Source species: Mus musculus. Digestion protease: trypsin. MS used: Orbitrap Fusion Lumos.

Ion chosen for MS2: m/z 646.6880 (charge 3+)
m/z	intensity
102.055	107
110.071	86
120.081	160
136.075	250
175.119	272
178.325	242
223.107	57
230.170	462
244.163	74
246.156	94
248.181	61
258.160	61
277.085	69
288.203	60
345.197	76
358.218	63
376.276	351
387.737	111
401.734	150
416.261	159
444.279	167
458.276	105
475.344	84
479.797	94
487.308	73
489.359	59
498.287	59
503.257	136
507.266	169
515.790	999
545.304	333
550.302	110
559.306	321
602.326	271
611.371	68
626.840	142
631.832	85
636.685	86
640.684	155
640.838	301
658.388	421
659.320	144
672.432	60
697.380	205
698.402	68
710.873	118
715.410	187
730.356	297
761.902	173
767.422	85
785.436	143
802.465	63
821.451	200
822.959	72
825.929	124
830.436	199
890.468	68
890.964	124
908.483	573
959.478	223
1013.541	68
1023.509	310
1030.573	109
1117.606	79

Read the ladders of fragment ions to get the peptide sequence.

The precursor is at m/z 646.6880, its charge is 3+, and its neutral mass is 1937.042 Da.

y series | from C-terminus | start H2O + H+ (19.018):
y1 175.119: +156.101 = R
y2 288.203: +113.084 = L/I
y3 416.261: +128.058 = Q
y4 545.304: +129.043 = E
y5 658.388: +113.084 = L/I
y6 821.451: +163.063 = Y
y7 908.483: +87.032 = S
y8 1023.509: +115.026 = a mass that would fit D
MH+ minus the last y ion: 914.54 = a stretch of undetermined residues

Reading the b ions from the N-terminus, with a proton (1.007) as the start:
b? 802.465: +801.458 = a stretch of undetermined residues
b? 1030.573: +228.108 = possibly D + L/I, or E + V, or M + P
b? 1117.606: +87.033 = S

b 802.465 plus y 1023.509 differs from the neutral mass plus two protons by 113.08 = L/I

Combined: <801.458>L<115.026>SYLEQLR. These steps give only the mass of each gap. Mass does not tell L from I, so L stands for either.

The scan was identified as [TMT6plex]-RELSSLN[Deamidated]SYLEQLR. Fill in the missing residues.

801.458 Da is [TMT6plex]-RELSS, whose residues add up to 801.455.
115.026 Da is N[Deamidated], whose residues add up to 115.027.
Its calculated mass is 1937.042 Da, and the precursor gives 1937.042.

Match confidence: 0.99
What each peak is: b7^2 = 515.790; y7 = 908.483; tag ion = 230.170; y5 = 658.388; y4 = 545.304; b8^2 = 559.306; y8 = 1023.509; b9^2 = 640.838; y1 = 175.119; imm(Y) = 136.075; b10^2 = 697.380; y6 = 821.451; b11^2 = 761.902; y3 = 416.261; prec-H2O^3 = 640.684; b5^2 = 401.734; b5-NH3 = 785.436; y8-H2O^2 = 503.257; b12^2 = 825.929; b8-H2O^2 = 550.302; b7 = 1030.573; imm(E) = 102.055; b6^2 = 458.276; b9-H2O^2 = 631.832; b8 = 1117.606; b3-NH3 = 611.371; b7-NH3 = 1013.541; y7-H2O = 890.468; b4-NH3 = 698.402; b4^2 = 358.218; b5 = 802.465; b2^2 = 258.160; y2 = 288.203; b2-NH3 = 498.287